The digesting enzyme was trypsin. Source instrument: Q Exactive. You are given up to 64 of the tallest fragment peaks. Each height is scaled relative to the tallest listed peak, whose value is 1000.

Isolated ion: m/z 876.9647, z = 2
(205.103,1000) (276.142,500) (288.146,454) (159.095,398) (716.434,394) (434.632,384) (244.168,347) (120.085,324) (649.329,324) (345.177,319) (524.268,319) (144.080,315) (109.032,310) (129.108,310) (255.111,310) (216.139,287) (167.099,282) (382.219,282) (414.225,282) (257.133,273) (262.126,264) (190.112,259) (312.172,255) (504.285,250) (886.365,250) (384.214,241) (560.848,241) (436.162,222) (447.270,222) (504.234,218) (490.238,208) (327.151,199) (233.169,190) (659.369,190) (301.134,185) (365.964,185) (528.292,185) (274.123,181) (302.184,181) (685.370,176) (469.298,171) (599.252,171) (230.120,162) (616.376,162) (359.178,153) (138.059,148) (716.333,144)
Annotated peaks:
y4 447.27
y5 504.29
y7 716.43
b2 205.10
b3 276.14
y1-H2O 129.11
a1 120.09
internal GAQ 257.13
internal GFG 262.13
internal LNW 414.23
imm. W 159.10
Proposed peptide: FGASGFGLNWLVGAQTK
Confidence: 0.90
Alternatives: none
Formula: C82H121N21O22 | Precursor neutral mass: 1751.915 Da | Stretches of unproven order: F1-G2, S4-W10, L11-V12, A14-K17